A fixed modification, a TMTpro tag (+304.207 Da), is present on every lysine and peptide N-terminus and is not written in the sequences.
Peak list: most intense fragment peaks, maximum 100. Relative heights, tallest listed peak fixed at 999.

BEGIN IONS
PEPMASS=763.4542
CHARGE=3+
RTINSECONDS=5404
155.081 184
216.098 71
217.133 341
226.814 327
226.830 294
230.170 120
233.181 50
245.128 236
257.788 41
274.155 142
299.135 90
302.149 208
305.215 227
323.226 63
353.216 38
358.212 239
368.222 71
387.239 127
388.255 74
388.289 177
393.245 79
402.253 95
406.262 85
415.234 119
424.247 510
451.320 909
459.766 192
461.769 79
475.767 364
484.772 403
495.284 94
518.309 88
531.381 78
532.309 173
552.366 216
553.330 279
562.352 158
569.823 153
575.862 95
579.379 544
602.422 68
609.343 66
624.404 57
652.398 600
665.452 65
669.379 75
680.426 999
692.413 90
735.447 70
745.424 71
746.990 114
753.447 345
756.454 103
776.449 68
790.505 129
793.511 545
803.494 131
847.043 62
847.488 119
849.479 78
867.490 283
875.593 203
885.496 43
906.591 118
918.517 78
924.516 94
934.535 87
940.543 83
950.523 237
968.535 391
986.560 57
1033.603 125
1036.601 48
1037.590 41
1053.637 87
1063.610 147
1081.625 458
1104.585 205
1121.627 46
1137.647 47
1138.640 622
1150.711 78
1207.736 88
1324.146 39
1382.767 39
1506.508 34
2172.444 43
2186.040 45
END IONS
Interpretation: TFVTNTLGPFLLTQK (confidence 0.99)
Theoretical neutral mass: 2287.3437 Da
Precursor mass error: -1.3 ppm
Explained intensity: 57%
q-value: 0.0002
Observed mass: 2287.341 Da
Labelled peaks:
m/z 451.320: y1
m/z 579.379: y2
m/z 680.426: y3
m/z 793.511: y4
m/z 906.591: y5
m/z 1150.711: y7
m/z 575.862: y7++
m/z 1207.736: y8
m/z 406.262: b1
m/z 553.330: b2
m/z 652.398: b3
m/z 753.447: b4
m/z 867.490: b5
m/z 968.535: b6
m/z 1081.625: b7
m/z 1138.640: b8
m/z 1382.767: b10
m/z 562.352: y2-NH3
m/z 388.255: y4-H2O++
m/z 849.479: b5-H2O
m/z 950.523: b6-H2O
m/z 1063.610: b7-H2O
m/z 624.404: a3
m/z 940.543: a6
m/z 155.081: int GP
m/z 216.098: int TN
m/z 217.133: int PF-CO
m/z 245.128: int PF
m/z 302.149: int GPF
m/z 358.212: int PFL
m/z 415.234: int LGPF
m/z 305.215: intact tag

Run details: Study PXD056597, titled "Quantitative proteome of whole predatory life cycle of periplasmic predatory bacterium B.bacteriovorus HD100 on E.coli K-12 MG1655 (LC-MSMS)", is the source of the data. Species: Bdellovibrio bacteriovorus HD100. Experimental condition: strain: HD100 and K-12 MG1655; material: cell pellet; genotype: wild type; medium: Ca/HEPES buffer. Digest: trypsin. Data were collected on Orbitrap Fusion Lumos.